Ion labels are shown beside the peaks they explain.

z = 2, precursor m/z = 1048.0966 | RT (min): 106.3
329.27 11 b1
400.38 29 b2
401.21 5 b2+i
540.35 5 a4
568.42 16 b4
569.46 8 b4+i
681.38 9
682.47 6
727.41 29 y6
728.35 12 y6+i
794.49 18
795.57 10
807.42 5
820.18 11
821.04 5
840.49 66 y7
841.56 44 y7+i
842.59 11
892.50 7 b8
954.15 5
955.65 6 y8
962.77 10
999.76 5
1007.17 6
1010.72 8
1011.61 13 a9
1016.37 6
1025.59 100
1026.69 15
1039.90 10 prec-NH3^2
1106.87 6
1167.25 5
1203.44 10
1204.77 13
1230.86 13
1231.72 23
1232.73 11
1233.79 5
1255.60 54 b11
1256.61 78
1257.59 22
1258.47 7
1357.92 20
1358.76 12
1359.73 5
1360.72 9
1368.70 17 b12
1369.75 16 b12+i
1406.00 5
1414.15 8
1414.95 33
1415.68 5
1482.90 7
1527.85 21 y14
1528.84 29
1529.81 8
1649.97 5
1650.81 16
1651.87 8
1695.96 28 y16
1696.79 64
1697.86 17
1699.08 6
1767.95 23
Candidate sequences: {"[TMT6plex]-VAPAPAGVFTDIPIS[Formyl]NIR": "80%"}
Measured neutral mass: 2094.179 Da

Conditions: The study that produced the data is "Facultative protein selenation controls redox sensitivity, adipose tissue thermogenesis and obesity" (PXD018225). The sample derives from Mus musculus. Enzyme: trypsin. Mass spectrometer LTQ Orbitrap Velos, fragmentation CID. Fragment masses are of low resolution, good to about 0.5 m/z.